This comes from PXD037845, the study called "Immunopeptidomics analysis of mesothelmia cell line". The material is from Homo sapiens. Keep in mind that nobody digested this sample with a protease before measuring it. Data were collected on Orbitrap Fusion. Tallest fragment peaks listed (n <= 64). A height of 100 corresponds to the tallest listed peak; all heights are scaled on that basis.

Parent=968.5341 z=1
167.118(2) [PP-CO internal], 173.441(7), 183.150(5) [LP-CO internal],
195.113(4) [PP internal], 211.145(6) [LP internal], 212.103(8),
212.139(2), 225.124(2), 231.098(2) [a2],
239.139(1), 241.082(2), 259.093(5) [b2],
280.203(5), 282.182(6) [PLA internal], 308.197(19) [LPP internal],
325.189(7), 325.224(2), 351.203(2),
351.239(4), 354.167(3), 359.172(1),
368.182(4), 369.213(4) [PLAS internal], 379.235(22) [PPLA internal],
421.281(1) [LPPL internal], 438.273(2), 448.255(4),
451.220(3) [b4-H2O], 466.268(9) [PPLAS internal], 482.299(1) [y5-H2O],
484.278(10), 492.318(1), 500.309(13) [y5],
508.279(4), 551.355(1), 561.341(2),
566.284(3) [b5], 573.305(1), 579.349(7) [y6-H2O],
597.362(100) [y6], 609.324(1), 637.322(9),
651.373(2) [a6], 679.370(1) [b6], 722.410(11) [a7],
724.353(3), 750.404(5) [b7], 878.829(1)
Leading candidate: EELPPLASI, firm
Modifications: none
Molecular formula: C44H73N9O15
Theoretical neutral mass: 967.5226 Da
Intensity explained: 73%
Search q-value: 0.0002
Protein: Ras-responsive element-binding protein 1 (RREB1, Q92766)
Taxon: Homo sapiens
Precursor neutral mass: 967.527 Da